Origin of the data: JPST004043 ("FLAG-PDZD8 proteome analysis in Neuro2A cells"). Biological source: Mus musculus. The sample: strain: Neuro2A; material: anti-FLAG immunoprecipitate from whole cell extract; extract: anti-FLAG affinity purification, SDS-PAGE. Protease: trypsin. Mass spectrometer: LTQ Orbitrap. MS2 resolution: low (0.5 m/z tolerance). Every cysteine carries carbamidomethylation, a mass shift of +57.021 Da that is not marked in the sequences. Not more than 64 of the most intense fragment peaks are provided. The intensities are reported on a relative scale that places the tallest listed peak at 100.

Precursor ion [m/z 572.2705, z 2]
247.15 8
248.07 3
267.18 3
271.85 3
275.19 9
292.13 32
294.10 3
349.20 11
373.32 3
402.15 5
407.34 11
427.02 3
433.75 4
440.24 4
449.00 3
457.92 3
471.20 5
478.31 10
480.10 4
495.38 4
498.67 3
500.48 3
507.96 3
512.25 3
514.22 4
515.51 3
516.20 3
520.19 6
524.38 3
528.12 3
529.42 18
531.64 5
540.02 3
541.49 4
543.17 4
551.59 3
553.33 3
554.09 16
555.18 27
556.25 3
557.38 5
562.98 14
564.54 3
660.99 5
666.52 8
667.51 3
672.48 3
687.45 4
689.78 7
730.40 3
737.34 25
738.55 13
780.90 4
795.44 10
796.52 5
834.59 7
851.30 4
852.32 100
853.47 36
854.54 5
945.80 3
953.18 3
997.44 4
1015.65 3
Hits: {"YKDCVETTK": 0.98}
Mass error: -1.2 ppm; Intensity explained: 51%; Bonds covered: 5 of 8; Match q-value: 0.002; From protein: Probable helicase senataxin (Setx, A2AKX3); Neutral mass: 1142.526 Da
Peak labels:
247.15 8 n/a
248.07 3 n/a
267.18 3 n/a
271.85 3 n/a
275.19 9 b2-17
292.13 32 b2
294.10 3 n/a
349.20 11 y3
373.32 3 n/a
402.15 5 n/a
407.34 11 b3
427.02 3 n/a
433.75 4 n/a
440.24 4 n/a
449.00 3 n/a
457.92 3 n/a
471.20 5 n/a
478.31 10 y4
480.10 4 n/a
495.38 4 n/a
498.67 3 n/a
500.48 3 n/a
507.96 3 n/a
512.25 3 n/a
514.22 4 n/a
515.51 3 n/a
516.20 3 n/a
520.19 6 n/a
524.38 3 n/a
528.12 3 n/a
529.42 18 n/a
531.64 5 n/a
540.02 3 n/a
541.49 4 n/a
543.17 4 n/a
551.59 3 n/a
553.33 3 n/a
554.09 16 n/a
555.18 27 n/a
556.25 3 n/a
557.38 5 n/a
562.98 14 parent-18(2+)
564.54 3 n/a
660.99 5 n/a
666.52 8 n/a
667.51 3 n/a
672.48 3 n/a
687.45 4 n/a
689.78 7 n/a
730.40 3 n/a
737.34 25 y6
738.55 13 n/a
780.90 4 n/a
795.44 10 b6
796.52 5 b6 isotope
834.59 7 n/a
851.30 4 n/a
852.32 100 y7
853.47 36 y7 isotope
854.54 5 n/a
945.80 3 n/a
953.18 3 n/a
997.44 4 b8
1015.65 3 n/a